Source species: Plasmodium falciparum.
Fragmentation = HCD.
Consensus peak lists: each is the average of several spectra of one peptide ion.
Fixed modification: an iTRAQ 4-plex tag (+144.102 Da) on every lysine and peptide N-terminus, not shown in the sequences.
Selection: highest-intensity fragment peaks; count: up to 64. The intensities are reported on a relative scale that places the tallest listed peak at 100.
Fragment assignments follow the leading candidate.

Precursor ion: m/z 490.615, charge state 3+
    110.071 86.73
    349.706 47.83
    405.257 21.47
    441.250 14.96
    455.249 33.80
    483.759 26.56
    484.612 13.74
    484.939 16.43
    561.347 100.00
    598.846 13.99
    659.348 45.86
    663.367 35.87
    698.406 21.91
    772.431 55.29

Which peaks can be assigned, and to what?
m/z 405.257: y2 +NK
m/z 561.347: y4 +GV
m/z 698.406: y5 +H
m/z 349.706: y5++
m/z 598.846: y10++
m/z 659.348: b5
m/z 772.431: b6 +L
m/z 455.249: b7++ +H
m/z 483.759: b8++ +G
m/z 484.612: precursor-H2O+++
m/z 484.939: precursor-NH3+++
m/z 110.071: immonium H

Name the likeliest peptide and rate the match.
EALSNLHGVNK 0.99

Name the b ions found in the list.
b5, b6, b7 and b8.

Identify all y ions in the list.
y2, y4, y5 and y10.

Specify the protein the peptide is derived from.
Myosin-A (MyoA, Q8IDR3), residues 173 to 183.

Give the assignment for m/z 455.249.
m/z: 455.249 | Ion: b7++ | Description: the first 7 residues (EALSNLH), charge 2+